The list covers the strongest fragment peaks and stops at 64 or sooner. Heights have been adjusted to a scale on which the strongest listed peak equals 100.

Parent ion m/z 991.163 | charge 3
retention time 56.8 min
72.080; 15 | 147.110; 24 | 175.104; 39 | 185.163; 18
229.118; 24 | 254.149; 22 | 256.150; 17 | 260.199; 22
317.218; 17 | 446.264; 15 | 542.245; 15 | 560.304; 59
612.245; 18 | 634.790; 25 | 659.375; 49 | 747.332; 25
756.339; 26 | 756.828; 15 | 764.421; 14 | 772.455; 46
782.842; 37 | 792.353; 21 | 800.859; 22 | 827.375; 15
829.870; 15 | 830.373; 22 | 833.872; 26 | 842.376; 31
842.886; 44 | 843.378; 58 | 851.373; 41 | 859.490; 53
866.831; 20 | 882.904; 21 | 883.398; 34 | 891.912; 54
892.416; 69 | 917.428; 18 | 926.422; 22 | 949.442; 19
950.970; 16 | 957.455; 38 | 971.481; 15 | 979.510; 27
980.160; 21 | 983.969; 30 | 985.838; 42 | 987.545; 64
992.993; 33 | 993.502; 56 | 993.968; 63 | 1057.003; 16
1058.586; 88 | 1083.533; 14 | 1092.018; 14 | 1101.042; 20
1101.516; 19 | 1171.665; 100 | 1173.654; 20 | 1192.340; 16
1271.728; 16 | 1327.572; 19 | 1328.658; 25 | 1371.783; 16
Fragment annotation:
ion	m/z
y1 +K	147.11
y2 +L	260.20
y3 +G	317.22
y4 +E	446.26
y5 +N	560.30
y6 +V	659.38
y7 +I	772.46
y8 +S	859.49
y9 +Q	987.55
y10 +A	1058.59
y11 +L	1171.67
y13 +TV	1371.78
b2 +EV	229.12
b9	926.42
b14	1327.57
b17++ +TTA	800.86
b18++ +T	851.37
b20++ +VL	957.46
b22++ +AQ	1057.00
y20-NH3++	979.51
b16-H2O++	756.34
b18-H2O++	842.38
b19-H2O++	891.91
b21-H2O++	983.97
b23-NH3++	1092.02
immonium V	72.08
b19-H2O++ iso1	892.42
Sequence: EVASHTSDVAGDGTTTATVLAQSIVNEGLK (confidence 99%)
Modifications: none
Monoisotopic mass: 2970.4782 Da
Share of listed intensity explained: 52%
Bonds covered: 16 of 29
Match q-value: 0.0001
Measured neutral mass: 2970.467 Da
Order not shown by the fragments: E1-V2, A3-V9, A10-T14, T15-A17

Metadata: The sample was prepared from Methylotuvimicrobium alcaliphilum 20Z. Experimental condition: material: cells; medium: Pi medium with methane. The proteins underwent trypsin digestion. Spectra from 6550 iFunnel Q-TOF LC/MS.